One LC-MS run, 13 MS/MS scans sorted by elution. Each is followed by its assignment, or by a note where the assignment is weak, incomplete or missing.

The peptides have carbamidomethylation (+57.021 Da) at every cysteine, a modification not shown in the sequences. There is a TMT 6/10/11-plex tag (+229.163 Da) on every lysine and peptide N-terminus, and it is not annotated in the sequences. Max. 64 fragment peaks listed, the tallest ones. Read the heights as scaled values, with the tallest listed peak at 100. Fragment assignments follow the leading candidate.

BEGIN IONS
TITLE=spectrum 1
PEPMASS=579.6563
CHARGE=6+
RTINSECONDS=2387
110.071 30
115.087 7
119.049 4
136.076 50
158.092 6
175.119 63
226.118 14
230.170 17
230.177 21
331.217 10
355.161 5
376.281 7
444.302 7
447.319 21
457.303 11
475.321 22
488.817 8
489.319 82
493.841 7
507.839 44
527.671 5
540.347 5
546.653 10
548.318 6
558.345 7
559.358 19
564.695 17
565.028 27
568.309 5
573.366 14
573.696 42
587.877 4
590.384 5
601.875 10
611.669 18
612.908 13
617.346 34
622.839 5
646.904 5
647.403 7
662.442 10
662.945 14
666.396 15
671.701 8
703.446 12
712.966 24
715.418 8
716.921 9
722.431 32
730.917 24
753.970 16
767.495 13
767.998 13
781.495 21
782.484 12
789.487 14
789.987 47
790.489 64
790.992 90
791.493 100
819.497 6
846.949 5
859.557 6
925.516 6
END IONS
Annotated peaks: 376.281: y(1) +K, 447.319: y(2) +A, 715.418: y(4) +HM, 546.653: y(10)+++, 925.516: y(12)++ +PD, 617.346: y(12)+++, 671.701: y(13)+++ +Y, 457.303: b(2) +LN, 489.319: b(4)++ +YK, 601.875: b(6)++ +PQ, 666.396: b(7)++ +E, 730.917: b(8)++ +E, 110.071: imm. H, 136.076: imm. Y
ID: LNYKPQEEYPDLSKHNNHMAK
How sure: good
Close rivals: nothing close

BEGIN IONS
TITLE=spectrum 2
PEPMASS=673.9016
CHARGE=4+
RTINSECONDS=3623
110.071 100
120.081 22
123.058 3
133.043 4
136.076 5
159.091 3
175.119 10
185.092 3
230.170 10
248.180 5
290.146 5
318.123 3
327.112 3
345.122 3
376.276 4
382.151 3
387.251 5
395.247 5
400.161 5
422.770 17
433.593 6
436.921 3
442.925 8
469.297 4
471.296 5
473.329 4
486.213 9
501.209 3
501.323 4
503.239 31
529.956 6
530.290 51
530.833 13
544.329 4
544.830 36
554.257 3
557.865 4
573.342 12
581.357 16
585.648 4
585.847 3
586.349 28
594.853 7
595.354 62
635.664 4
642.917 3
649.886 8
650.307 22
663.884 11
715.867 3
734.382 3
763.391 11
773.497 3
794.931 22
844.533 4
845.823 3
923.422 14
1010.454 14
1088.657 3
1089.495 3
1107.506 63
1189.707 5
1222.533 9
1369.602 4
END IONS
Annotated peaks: 376.276: y(1) +K, 473.329: y(2) +P, 594.853: y(17)++++, 395.247: b(3)++ +SKD, 501.323: b(5)++ +IV, 557.865: b(6)++ +L, 642.917: b(8)++ +VA, 133.043: imm. C(cam), 136.076: imm. Y, 230.170: tag ion
ID: SKDIVLVAYCALGSQRPK
How sure: good
Close rivals: nothing close
Likely co-fragmented peptide: GKEAPFTHFDPSCLFPACR, charge 4, m/z 674.60; its peaks: 175.119: y(1), 503.239: y(4), 650.307: y(5), 763.391: y(6), 773.497: b(3), 844.533: b(4), 923.422: y(7), 1010.454: y(8), 1088.657: b(6), 1107.506: y(9), 1222.533: y(10), 1369.602: y(11)

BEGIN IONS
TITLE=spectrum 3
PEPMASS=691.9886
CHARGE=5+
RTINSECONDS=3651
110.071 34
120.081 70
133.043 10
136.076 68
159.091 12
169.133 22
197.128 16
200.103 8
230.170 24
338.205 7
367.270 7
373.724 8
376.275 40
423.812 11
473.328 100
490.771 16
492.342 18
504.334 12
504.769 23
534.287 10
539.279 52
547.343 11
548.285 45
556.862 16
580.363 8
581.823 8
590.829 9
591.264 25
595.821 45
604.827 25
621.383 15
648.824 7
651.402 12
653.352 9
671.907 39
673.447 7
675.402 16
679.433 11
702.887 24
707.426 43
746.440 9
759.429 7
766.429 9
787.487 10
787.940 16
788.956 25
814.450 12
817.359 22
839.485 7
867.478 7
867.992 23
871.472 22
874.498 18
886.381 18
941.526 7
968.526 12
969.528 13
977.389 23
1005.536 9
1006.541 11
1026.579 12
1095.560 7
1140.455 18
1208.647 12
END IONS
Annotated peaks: 376.275: y(1) +K, 367.270: y(2)++ +K, 423.812: y(3)++ +L, 492.342: y(4)++ +H, 556.862: y(5)++ +E, 621.383: y(6)++ +E, 671.907: y(7)++ +T, 707.426: y(8)++ +A, 788.956: y(9)++ +Y, 839.485: y(10)++ +T, 867.992: y(11)++ +G, 941.526: y(12)++ +F, 1026.579: y(14)++ +LG, 814.450: b(5), 871.472: b(6) +G, 504.769: b(7)++ +H, 1095.560: b(8) +S, 548.285: b(8)++, 1208.647: b(9) +I, 604.827: b(9)++, 653.352: b(10)++ +P, 702.887: b(11)++ +V, 759.429: b(12)++ +L, 787.940: b(13)++ +G, 539.279: b(8)-H2O++, 595.821: b(9)-H2O++, 169.133: internal-PV-CO, 197.128: internal-PV, 110.071: imm. H, 120.081: imm. F, 136.076: imm. Y, 230.170: tag ion
ID: IELNDGHSIPVLGFGTYATEEHLKK
How sure: firm
Close rivals: nothing close
Likely co-fragmented peptide: FGIQAQMVTTDFQK, charge 3, m/z 691.38; its peaks: 504.334: y(2), 547.343: b(3), 651.402: y(3), 675.402: b(4), 746.440: b(5), 766.429: y(4), 867.478: y(5), 874.498: b(6), 968.526: y(6), 1005.536: b(7)

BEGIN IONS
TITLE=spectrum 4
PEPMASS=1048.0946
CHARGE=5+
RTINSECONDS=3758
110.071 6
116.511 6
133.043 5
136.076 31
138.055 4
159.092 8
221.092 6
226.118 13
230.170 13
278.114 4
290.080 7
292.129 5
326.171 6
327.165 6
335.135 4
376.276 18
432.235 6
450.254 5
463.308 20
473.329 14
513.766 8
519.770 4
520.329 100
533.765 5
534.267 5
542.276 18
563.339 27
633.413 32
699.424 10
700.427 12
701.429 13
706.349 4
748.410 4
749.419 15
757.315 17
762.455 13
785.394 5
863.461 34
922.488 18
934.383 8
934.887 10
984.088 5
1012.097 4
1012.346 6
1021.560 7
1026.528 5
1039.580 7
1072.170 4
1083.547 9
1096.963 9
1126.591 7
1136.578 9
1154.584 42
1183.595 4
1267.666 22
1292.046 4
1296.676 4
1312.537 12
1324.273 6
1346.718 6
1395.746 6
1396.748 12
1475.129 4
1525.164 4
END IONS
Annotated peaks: 376.276: y(1) +K, 463.308: y(2) +S, 520.329: y(3) +G, 633.413: y(4) +I, 762.455: y(5) +E, 922.488: y(6) +C, 1021.560: y(7) +V, 1136.578: y(8) +D, 1346.718: y(10) +PI, 450.254: b(2) +GY, 563.339: b(3) +I, 749.419: b(4) +W, 863.461: b(5) +N, 1026.528: b(6) +Y, 1083.547: b(7) +G, 1154.584: b(8) +A, 1267.666: b(9) +I, 1126.591: a(8), 221.092: internal-YG, 226.118: internal-PQ, 278.114: internal-NY, 290.080: internal-CE, 292.129: internal-YGA, 326.171: internal-DPI, 327.165: internal-PQT, 335.135: internal-NYG, 757.315: internal-PQTWED, 110.071: imm. H, 133.043: imm. C(cam), 136.076: imm. Y, 159.092: imm. W, 230.170: tag ion
ID: GYIWNYGAIPQTWEDPGHSDKHTGCCGDNDPIDVCEIGSK
How sure: good
Close rivals: nothing close

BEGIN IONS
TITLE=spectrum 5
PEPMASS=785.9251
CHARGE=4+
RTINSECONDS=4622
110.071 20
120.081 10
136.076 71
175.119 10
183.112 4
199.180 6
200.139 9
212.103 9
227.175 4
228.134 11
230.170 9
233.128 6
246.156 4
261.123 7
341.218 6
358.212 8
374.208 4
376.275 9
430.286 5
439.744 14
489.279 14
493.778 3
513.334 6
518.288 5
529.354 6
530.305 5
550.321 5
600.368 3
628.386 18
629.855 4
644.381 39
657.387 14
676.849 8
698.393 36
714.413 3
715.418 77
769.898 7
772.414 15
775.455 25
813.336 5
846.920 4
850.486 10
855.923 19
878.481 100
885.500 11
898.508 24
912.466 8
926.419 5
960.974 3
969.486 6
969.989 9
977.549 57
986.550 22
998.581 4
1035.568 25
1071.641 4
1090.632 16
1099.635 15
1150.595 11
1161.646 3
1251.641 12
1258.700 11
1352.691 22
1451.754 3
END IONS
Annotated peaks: 175.119: y(1) +R, 246.156: y(2) +A, 530.305: y(5) +GNI, 698.393: y(7) +PA, 898.508: y(9) +IS, 1035.568: y(10) +H, 518.288: y(10)++, 1150.595: y(11) +D, 1251.641: y(12) +T, 1352.691: y(13) +T, 676.849: y(13)++, 1451.754: y(14) +V, 769.898: y(15)++ +S, 855.923: y(17)++ +GD, 912.466: y(18)++ +L, 969.486: y(19)++ +N, 430.286: b(2) +SI, 529.354: b(3) +V, 644.381: b(4) +D, 715.418: b(5) +A, 878.481: b(6) +Y, 977.549: b(7) +V, 1090.632: b(8) +L, 846.920: y(17)-H2O++, 960.974: y(19)-NH3++, 850.486: a(6), 199.180: internal-LL-CO, 200.139: internal-LN-CO, 227.175: internal-LL, 228.134: internal-LN, 341.218: internal-LLN, 110.071: imm. H, 136.076: imm. Y, 230.170: tag ion, 969.989: y(19)++ isotope
ID: SIVDAYVLLNLGDSVTTDHISPAGNIAR
How sure: firm
Close rivals: nothing close
Likely co-fragmented peptide: LGLDFPNLPYLIDGSHK, charge 3, m/z 786.44; its peaks: 376.275: y(1), 513.334: y(2), 600.368: y(3), 628.386: b(4), 657.387: y(4), 772.414: y(5), 775.455: b(5), 885.500: y(6), 986.550: b(7), 998.581: y(7), 1099.635: b(8), 1161.646: y(8), 1258.700: y(9)

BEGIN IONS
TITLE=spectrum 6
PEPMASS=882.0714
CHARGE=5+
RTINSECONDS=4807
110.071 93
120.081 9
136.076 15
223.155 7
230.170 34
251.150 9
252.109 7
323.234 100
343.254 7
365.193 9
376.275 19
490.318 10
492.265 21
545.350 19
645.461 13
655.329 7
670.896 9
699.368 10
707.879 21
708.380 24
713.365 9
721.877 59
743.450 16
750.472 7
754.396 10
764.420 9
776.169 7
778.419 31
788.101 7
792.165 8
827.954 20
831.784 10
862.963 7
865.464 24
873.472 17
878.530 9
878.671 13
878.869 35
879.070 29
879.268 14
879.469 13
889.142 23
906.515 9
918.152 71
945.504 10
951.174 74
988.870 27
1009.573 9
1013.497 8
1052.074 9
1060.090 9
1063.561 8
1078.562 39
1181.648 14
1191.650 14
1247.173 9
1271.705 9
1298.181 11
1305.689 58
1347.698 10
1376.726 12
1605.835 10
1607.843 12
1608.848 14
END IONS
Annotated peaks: 376.275: y(1) +K, 645.461: y(3) +LR, 323.234: y(3)++, 670.896: y(10)++, 1060.090: y(16)++, 1181.648: y(19)++ +SGV, 788.101: y(19)+++, 1247.173: y(20)++ +M, 831.784: y(20)+++, 865.464: y(21)+++ +T, 889.142: y(22)+++ +A, 1376.726: y(23)++ +S, 918.152: y(23)+++, 951.174: y(24)+++ +V, 988.870: y(25)+++ +L, 343.254: b(1) +L, 545.350: b(3) +TT, 743.450: b(5) +PT, 906.515: b(6) +Y, 1078.562: b(8) +GD, 1191.650: b(9) +L, 1305.689: b(10) +N, 721.877: b(11)++ +H, 778.419: b(12)++ +L, 827.954: b(13)++ +V, 713.365: b(11)-NH3++, 862.963: b(14)-NH3++, 878.671: precursor-NH3^5, 223.155: internal-HL-CO, 251.150: internal-HL, 252.109: internal-NH, 365.193: internal-LNH, 110.071: imm. H, 120.081: imm. F, 136.076: imm. Y, 230.170: tag ion, 878.869: precursor-NH3^5 isotope, 879.070: precursor-NH3^5 2nd isotope, 879.268: precursor-NH3^5 3rd isotope
ID: LTTPTYGDLNHLVSATMSGVTTCLRFPGQLNADLRK
How sure: firm
Close rivals: nothing close

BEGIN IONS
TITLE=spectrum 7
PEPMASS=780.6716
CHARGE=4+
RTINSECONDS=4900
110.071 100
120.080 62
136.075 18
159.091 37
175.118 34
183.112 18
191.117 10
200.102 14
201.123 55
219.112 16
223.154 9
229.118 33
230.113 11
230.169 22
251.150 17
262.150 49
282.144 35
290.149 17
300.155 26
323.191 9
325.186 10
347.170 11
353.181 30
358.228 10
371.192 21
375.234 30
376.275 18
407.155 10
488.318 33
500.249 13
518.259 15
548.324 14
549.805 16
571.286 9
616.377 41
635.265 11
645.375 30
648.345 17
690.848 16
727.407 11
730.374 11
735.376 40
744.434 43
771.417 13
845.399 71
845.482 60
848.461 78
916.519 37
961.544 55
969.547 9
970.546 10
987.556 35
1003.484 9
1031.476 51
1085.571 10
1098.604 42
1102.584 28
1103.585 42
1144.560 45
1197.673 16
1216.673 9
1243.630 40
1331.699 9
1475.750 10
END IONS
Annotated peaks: 376.275: y(1) +K, 548.324: y(3) +GD, 645.375: y(4) +P, 323.191: y(4)++, 771.417: b(5), 110.071: imm. H, 120.080: imm. F, 136.075: imm. Y, 230.169: tag ion
ID: NAQLDYVDLYIIHFPMALQPGDK
How sure: tentative
Close rivals: nothing close
Likely co-fragmented peptide: QWADDWLVHLISPNVYR, charge 3, m/z 781.08; its peaks: 175.118: y(1), 648.345: y(5), 730.374: b(4), 735.376: y(6), 845.399: b(5), 848.461: y(7), 961.544: y(8), 1031.476: b(6), 1098.604: y(9), 1144.560: b(7), 1197.673: y(10), 1243.630: b(8)

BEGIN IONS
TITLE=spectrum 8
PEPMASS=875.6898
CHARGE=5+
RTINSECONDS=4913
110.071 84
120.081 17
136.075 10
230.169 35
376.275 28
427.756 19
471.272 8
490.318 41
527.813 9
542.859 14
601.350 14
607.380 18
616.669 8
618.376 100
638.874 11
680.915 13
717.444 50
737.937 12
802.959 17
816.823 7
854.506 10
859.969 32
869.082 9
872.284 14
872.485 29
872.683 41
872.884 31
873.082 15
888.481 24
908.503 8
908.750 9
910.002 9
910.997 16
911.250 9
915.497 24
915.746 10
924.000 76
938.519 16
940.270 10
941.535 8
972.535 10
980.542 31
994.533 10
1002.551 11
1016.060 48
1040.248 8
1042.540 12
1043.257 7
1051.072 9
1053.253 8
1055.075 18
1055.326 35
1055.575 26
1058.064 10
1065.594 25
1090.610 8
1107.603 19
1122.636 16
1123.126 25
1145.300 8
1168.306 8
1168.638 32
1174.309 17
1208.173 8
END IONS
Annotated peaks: 376.275: y(1) +K, 490.318: y(2) +N, 618.376: y(3) +Q, 717.444: y(4) +V, 854.506: y(5) +H, 427.756: y(5)++, 941.535: y(6) +S, 471.272: y(6)++, 527.813: y(7)++ +L, 938.519: y(12)++, 1002.551: y(13)++ +Q, 1123.126: y(15)++ +LQ, 1208.173: y(17)++ +AV, 542.859: b(6)++, 607.380: b(7)++ +E, 680.915: b(8)++ +F, 737.937: b(9)++ +N, 859.969: b(11)++ +ED, 888.481: b(12)++ +G, 924.000: b(13)++ +A, 980.542: b(14)++ +L, 1016.060: b(15)++ +A, 1065.594: b(16)++ +V, 1040.248: b(22)+++, 1107.603: b(24)+++ +SD, 1145.300: b(25)+++ +L, 1174.309: b(26)+++ +S, 601.350: y(3)-NH3, 1058.064: y(14)-NH3++, 872.284: precursor-NH3^5, 110.071: imm. H, 120.081: imm. F, 230.169: tag ion, 872.485: precursor-NH3^5 isotope, 872.683: precursor-NH3^5 2nd isotope, 872.884: precursor-NH3^5 3rd isotope
ID: AIEALKEFNEDGALAVLQQFKDSDLSHVQNK
How sure: firm
Close rivals: nothing close

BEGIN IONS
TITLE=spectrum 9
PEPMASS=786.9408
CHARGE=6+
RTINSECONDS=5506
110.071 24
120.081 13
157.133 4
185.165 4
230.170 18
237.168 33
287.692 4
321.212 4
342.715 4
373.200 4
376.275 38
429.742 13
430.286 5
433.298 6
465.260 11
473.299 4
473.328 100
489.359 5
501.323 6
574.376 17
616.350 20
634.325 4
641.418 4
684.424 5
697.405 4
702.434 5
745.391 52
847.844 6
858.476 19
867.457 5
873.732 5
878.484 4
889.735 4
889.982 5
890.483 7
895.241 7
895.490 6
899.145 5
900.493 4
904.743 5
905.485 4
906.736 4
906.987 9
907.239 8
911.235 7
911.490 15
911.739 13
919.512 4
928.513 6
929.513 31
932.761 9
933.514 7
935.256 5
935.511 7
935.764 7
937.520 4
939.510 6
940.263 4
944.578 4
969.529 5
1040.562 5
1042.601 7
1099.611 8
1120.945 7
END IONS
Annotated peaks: 376.275: y(1) +K, 473.328: y(2) +P, 237.168: y(2)++, 574.376: y(3) +T, 287.692: y(3)++, 702.434: y(4) +Q, 430.286: b(2) +SL, 501.323: b(3) +A, 616.350: b(4) +D, 745.391: b(5) +E, 858.476: b(6) +L, 929.513: b(7) +A, 1042.601: b(8) +L, 1040.562: b(22)+++, 1120.945: b(24)+++ +LQ, 684.424: y(4)-H2O, 342.715: y(4)-H2O++, 944.578: y(6)-H2O, 110.071: imm. H, 120.081: imm. F, 230.170: tag ion
ID: SLADELALVDVLEDKLKGEMM[Oxidation]DLQHGSLFLQTPK
How sure: tentative
Close rivals: SLADELALVDVLEDKLKGEM[Oxidation]MDLQHGSLFLQTPK, tentative
Same sequence; the site is what is uncertain.

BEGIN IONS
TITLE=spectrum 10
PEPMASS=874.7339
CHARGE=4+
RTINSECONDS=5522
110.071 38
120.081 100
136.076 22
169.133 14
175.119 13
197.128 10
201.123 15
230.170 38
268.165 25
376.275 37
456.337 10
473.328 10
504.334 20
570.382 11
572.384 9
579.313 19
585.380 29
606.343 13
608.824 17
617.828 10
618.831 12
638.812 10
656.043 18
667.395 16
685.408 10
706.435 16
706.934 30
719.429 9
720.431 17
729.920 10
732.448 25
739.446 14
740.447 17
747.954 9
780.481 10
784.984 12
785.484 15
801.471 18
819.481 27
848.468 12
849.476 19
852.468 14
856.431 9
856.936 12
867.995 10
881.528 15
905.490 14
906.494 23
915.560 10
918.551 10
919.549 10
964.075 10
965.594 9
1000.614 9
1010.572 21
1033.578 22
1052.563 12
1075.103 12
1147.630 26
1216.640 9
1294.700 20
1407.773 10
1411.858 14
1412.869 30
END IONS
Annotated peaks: 376.275: y(1) +K, 504.334: y(2) +Q, 667.395: y(3) +Y, 780.481: y(4) +L, 881.528: y(5) +T, 1010.572: y(6) +E, 1294.700: y(8) +FH, 1407.773: y(9) +L, 1075.103: y(17)++, 585.380: b(3) +ELL, 732.448: b(4) +F, 819.481: b(5) +S, 918.551: b(6) +V, 1033.578: b(7) +D, 801.471: b(5)-H2O, 1216.640: b(9)-H2O, 201.123: internal-SI, 110.071: imm. H, 120.081: imm. F, 136.076: imm. Y, 230.170: tag ion, 919.549: b(6) isotope
ID: ELLFSVDNSISQSIGGVILFHETLYQK
How sure: firm
Close rivals: nothing close

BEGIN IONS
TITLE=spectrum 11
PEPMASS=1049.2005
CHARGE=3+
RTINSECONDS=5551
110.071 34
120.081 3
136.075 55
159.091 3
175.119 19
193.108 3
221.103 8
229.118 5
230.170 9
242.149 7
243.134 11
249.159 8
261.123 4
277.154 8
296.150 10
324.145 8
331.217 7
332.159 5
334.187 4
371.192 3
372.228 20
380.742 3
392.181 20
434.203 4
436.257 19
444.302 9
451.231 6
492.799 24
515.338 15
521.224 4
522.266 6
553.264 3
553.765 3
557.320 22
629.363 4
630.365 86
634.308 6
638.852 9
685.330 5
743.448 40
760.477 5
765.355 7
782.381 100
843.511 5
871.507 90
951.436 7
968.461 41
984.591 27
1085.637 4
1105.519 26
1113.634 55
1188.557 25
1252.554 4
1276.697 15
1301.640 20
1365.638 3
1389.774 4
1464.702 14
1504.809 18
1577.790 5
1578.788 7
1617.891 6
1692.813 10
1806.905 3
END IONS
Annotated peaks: 175.119: y(1) +R, 451.231: y(3) +FE, 522.266: y(4) +A, 685.330: y(5) +Y, 782.381: y(6) +P, 968.461: y(7) +W, 1105.519: y(8) +H, 553.264: y(8)++, 1252.554: y(9) +M[Oxidation], 1365.638: y(10) +L, 331.217: b(1) +T, 444.302: b(2) +L, 515.338: b(3) +A, 630.365: b(4) +D, 743.448: b(5) +L, 871.507: b(6) +Q, 984.591: b(7) +L, 1113.634: b(8) +E, 1276.697: b(9) +Y, 1389.774: b(10) +L, 1504.809: b(11) +D, 1617.891: b(12) +L, 434.203: y(3)-NH3, 765.355: y(6)-NH3, 951.436: y(7)-NH3, 1188.557: y(9)-CH4SO, 1301.640: y(10)-CH4SO, 1464.702: y(11)-CH4SO, 1577.790: y(12)-CH4SO, 1692.813: y(13)-CH4SO, 843.511: a(6), 1085.637: a(8), 229.118: internal-DL, 242.149: internal-LQ, 243.134: internal-LE, 249.159: internal-YL-CO, 261.123: internal-PY, 277.154: internal-YL, 296.150: internal-HW-CO, 324.145: internal-HW, 332.159: internal-PYA, 371.192: internal-QLE, 392.181: internal-YLD, 521.224: internal-EYLD, 110.071: imm. H, 120.081: imm. F, 136.075: imm. Y, 159.091: imm. W, 230.170: tag ion, 553.765: y(8)++ isotope, 1578.788: y(12)-CH4SO isotope
ID: TLADLQLEYLDLYLM[Oxidation]HWPYAFER
How sure: firm
Close rivals: nothing close

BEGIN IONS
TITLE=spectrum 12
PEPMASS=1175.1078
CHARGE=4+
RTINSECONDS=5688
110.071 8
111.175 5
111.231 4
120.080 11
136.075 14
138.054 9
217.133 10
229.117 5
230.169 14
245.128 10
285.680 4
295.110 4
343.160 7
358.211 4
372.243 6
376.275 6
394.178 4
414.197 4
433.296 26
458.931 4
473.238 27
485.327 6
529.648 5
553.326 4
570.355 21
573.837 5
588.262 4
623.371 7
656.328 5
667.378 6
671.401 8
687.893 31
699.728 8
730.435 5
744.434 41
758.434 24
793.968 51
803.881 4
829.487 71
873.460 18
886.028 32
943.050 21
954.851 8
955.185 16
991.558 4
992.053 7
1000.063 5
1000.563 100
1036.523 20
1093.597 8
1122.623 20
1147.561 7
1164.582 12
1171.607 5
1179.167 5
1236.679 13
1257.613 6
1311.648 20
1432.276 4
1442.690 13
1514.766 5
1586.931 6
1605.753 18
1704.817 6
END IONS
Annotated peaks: 376.275: y(1) +K, 433.296: y(2) +G, 570.355: y(3) +H, 285.680: y(3)++, 671.401: y(4) +T, 758.434: y(5) +S, 873.460: y(6) +D, 1036.523: y(7) +Y, 1164.582: y(8) +Q, 1311.648: y(9) +F, 656.328: y(9)++, 1442.690: y(10) +M, 1605.753: y(11) +Y, 1704.817: y(12) +V, 372.243: b(2) +AA, 485.327: b(3) +I, 573.837: b(7)++, 623.371: b(8)++ +V, 687.893: b(9)++ +E, 744.434: b(10)++ +I, 1586.931: b(11) +V, 793.968: b(11)++, 829.487: b(12)++ +A, 886.028: b(13)++ +I, 943.050: b(14)++ +N, 1000.563: b(15)++ +D, 1122.623: b(17)++ +PF, 1179.167: b(18)++ +I, 1236.679: b(19)++ +D, 553.326: y(3)-NH3, 1147.561: y(8)-NH3, 991.558: b(15)-H2O++, 992.053: b(15)-NH3++, 217.133: internal-PF-CO, 229.117: internal-VE, 245.128: internal-PF, 295.110: internal-YM, 343.160: internal-IND, 358.211: internal-PFI, 394.178: internal-YMV, 414.197: internal-AIND, 473.238: internal-DPFI, 110.071: imm. H, 120.080: imm. F, 136.075: imm. Y, 230.169: tag ion
ID: AAICSGKVEIVAINDPFIDLNYMVYMFQYDSTHGK
How sure: firm
Close rivals: nothing close

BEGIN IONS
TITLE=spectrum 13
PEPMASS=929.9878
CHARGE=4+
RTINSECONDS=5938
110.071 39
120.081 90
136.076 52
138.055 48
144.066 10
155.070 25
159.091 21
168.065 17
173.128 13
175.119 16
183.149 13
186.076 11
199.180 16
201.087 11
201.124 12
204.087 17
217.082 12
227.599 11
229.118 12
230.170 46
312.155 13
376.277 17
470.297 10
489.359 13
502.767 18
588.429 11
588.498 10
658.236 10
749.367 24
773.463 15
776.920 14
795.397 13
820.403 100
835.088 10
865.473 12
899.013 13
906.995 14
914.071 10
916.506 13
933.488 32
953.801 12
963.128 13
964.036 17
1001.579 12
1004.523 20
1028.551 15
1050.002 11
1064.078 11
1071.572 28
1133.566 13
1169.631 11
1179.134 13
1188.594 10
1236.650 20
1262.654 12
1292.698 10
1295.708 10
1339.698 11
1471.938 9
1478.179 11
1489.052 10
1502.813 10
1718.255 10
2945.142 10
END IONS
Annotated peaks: 175.119: y(1) +R, 773.463: y(6), 899.013: y(13)++, 1071.572: y(16)++ +SEE, 1292.698: y(20)++, 1028.551: y(25)+++, 749.367: b(5), 820.403: b(6) +A, 933.488: b(7) +I, 1004.523: b(8) +A, 1133.566: b(9) +E, 1169.631: y(18)-H2O++, 120.081: imm. F, 136.076: imm. Y, 230.170: tag ion
ID: AAFDDAIAELDTLSEESYKDSTLIMQLLR
How sure: good
Close rivals: nothing close

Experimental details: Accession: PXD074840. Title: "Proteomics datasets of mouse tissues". Organism(s): Mus musculus. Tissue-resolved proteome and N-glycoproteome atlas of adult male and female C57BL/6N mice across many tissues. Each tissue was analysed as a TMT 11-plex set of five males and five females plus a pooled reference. Conditions of this sample: strain: C57BL/6N; sex: male and female mixed in TMT set. The digestion used trypsin. Precursors were fragmented using HCD; instrument: Orbitrap Exploris 240.